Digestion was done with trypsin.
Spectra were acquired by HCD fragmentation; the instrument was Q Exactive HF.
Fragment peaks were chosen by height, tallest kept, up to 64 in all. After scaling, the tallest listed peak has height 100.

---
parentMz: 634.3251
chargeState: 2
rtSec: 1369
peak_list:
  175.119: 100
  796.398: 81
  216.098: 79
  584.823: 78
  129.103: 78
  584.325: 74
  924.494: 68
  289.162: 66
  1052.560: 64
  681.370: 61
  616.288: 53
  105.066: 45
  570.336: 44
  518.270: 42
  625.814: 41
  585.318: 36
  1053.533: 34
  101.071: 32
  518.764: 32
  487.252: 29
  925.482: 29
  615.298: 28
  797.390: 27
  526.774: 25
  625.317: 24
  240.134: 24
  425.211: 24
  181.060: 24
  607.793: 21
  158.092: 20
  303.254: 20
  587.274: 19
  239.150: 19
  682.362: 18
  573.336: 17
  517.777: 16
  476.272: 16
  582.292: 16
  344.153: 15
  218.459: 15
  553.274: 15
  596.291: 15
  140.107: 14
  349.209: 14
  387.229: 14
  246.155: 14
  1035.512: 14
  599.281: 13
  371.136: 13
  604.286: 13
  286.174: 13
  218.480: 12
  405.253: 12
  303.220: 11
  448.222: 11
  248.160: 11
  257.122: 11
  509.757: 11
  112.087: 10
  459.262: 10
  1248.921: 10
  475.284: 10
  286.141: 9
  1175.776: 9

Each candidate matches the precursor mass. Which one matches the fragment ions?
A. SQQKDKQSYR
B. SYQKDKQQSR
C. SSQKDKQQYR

A, sequence SQQKDKQSYR. Count the b and y ions that match: 11 for A, 2 for B and 1 for C.

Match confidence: 99%
Labelled peaks:
* 101.071 = imm Q
* 112.087 = imm R-NH3
* 158.092 = y1-NH3
* 175.119 = y1
* 216.098 = b2
* 344.153 = b3
* 425.211 = y3
* 517.777 = y8-H2O²⁺
* 518.270 = y8-NH3²⁺
* 526.774 = y8²⁺
* 553.274 = y4
* 582.292 = y9-NH3²⁺
* 587.274 = b5
* 625.317 = precursor-H2O²⁺
* 625.814 = precursor-NH3²⁺
* 681.370 = y5
* 796.398 = y6
* 924.494 = y7
* 1035.512 = y8-NH3
* 1052.560 = y8